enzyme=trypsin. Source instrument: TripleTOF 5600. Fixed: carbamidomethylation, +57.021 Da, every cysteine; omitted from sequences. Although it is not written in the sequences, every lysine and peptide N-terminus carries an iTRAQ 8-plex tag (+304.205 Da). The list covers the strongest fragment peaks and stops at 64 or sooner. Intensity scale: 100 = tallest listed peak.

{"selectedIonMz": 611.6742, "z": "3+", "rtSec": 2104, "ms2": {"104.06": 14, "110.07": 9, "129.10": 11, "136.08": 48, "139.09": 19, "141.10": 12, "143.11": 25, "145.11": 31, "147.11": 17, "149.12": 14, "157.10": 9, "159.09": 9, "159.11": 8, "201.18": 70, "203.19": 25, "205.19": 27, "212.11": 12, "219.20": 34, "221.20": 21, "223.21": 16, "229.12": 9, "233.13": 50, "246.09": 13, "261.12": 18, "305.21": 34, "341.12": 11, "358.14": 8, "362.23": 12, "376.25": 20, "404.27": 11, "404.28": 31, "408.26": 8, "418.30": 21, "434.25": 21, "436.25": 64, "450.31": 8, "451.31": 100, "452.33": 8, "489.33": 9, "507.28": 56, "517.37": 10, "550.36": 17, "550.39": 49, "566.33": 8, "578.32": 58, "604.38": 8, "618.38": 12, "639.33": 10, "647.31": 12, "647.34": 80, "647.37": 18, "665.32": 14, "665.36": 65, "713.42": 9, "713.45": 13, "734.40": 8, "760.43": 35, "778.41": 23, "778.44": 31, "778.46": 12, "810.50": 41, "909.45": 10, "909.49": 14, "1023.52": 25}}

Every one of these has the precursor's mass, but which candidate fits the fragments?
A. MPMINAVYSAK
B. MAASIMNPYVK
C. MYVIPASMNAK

MAASIMNPYVK, candidate B. b and y ions with a match: 2 for A, 11 for B and 2 for C.

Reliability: 99%
Peak assignments: 136.08 = imm. Y, 305.21 = intact tag, 408.26 = a1, 436.25 = b1, 451.31 = y1, 507.28 = b2, 550.39 = y2, 578.32 = b3, 647.34 = b4-H2O, 665.36 = b4, 713.45 = y3, 760.43 = b5-H2O, 778.44 = b5, 810.50 = y4, 909.49 = b6, 1023.52 = b7